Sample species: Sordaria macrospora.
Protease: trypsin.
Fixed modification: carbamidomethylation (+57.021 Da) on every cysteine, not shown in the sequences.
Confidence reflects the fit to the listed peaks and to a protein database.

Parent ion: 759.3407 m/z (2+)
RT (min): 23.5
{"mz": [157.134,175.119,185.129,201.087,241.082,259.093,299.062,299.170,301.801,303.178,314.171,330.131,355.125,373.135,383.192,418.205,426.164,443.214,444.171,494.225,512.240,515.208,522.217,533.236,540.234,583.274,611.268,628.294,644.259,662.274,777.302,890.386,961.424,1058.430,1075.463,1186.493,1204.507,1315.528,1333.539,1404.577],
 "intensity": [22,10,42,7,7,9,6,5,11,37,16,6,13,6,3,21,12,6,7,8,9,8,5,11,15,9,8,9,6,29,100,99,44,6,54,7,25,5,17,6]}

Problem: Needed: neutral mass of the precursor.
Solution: (m/z − 1.00728) × 2 = 1516.667 Da.

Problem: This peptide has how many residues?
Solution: Residue count: 14.

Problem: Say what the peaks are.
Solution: 175.119 = y1; 303.178 = y3; 418.205 = y4; 533.236 = y5; 662.274 = y6; 777.302 = y7; 890.386 = y8; 961.424 = y9; 1075.463 = y10; 1204.507 = y11; 1404.577 = y13; 185.129 = b2; 314.171 = b3; 443.214 = b4; 628.294 = b6; 644.259 = y6-H2O; 1058.430 = y10-NH3; 1186.493 = y11-H2O; 540.234 = b5-NH3; 611.268 = b6-NH3; 157.134 = a2; 201.087 = internal AE; 241.082 = internal EE-H2O; 259.093 = internal EE; 299.170 = internal NAI; 330.131 = internal AEE; 355.125 = internal EEN-H2O; 373.135 = internal EEN; 444.171 = internal AEEN

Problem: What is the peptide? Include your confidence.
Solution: LAEENAIDEDDGAR (confidence 99%)

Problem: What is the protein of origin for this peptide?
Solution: Uncharacterized protein (SMACR_05947, A0A8S8ZUK8), residues 91 to 104.

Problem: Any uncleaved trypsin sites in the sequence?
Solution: Missed cleavages: none.

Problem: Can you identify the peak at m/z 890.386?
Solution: Assignment for m/z 890.386: y8, i.e. the last 8 residues (IDEDDGAR), charge 1+.

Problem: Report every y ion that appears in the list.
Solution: y1, y3, y4, y5, y6, y7, y8, y9, y10, y11 and y13.